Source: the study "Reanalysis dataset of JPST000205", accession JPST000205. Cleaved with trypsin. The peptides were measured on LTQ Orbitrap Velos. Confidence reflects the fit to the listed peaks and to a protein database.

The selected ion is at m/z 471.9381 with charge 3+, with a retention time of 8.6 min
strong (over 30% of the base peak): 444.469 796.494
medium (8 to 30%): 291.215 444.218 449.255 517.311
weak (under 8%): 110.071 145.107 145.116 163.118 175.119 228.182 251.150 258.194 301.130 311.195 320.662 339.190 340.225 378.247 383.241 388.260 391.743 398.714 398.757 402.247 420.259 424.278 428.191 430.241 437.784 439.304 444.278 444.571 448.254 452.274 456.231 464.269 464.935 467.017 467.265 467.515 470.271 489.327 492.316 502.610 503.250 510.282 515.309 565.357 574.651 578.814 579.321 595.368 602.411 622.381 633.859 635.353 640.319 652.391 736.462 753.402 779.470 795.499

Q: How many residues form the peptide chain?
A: 8 amino acid residues.

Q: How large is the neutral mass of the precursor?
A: Using (m/z − 1.00728) × 3, the mass is 1412.792 Da.

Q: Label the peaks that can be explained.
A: 291.215 [y1+ +K[+144.1021]]; 420.259 [y2+ +E]; 517.311 [y3+ +P]; 578.814 [y7++]; 258.194 [b1+ +[+144.1021]-L]; 510.282 [b3+ +HD]; 391.743 [b4++ +K[+144.1021]]; 449.255 [b5++ +D]; 402.247 [y2-H2O+]; 640.319 [HDK[+144.1021]D internal]; 110.071 [H immonium]

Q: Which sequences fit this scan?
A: [+144.1021]-LHDK[+144.1021]DPEK[+144.1021]
Assignment confidence: confident

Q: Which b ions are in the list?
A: b1, b3, b4 and b5.

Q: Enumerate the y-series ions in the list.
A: y1, y2, y3 and y7.

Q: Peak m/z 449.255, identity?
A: Ion: b5++. m/z: 449.255. Corresponds to the first 5 residues (LHDKD), charge 2+.

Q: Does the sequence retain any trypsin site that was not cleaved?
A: Missed cleavages: 1; C-terminal to K4.